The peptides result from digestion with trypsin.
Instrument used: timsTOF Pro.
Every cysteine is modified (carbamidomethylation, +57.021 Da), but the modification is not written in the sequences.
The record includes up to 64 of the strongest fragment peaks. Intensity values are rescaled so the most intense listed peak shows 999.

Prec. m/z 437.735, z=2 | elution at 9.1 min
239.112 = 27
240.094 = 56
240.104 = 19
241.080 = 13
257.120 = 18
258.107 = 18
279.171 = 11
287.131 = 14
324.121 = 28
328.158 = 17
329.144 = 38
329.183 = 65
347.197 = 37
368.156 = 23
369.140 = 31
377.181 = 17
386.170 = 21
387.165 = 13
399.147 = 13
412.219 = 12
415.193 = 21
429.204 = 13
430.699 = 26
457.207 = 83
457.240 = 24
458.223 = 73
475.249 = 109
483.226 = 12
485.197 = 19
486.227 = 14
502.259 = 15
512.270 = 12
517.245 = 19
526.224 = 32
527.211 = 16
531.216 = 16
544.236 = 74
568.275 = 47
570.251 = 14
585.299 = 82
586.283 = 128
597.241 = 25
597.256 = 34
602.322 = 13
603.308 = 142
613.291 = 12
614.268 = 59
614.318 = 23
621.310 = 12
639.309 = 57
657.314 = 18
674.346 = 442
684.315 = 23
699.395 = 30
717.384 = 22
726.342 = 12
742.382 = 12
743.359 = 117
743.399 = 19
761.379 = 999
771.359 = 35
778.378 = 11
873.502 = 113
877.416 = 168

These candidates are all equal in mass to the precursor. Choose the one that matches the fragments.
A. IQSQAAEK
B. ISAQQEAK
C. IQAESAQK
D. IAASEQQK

B, peptide ISAQQEAK. The b and y ions that match come to 4 for A, 6 for B, 1 for C and 1 for D.

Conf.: 0.99
Fragment annotation: 761.379 [y(7)], 674.346 [y(6)], 603.308 [y(5)], 586.283 [y(5)-17], 743.359 [y(7)-18], 475.249 [y(4)], 585.299 [y(5)-18], 458.223 [y(4)-17], 329.183 [y(3)-18], 639.309 [b(6)-18], 329.144 [int(QEA)], 347.197 [y(3)], 457.240 [y(4)-18], 415.193 [int(SAQQ)], 258.107 [int(QE)], 657.314 [b(6)]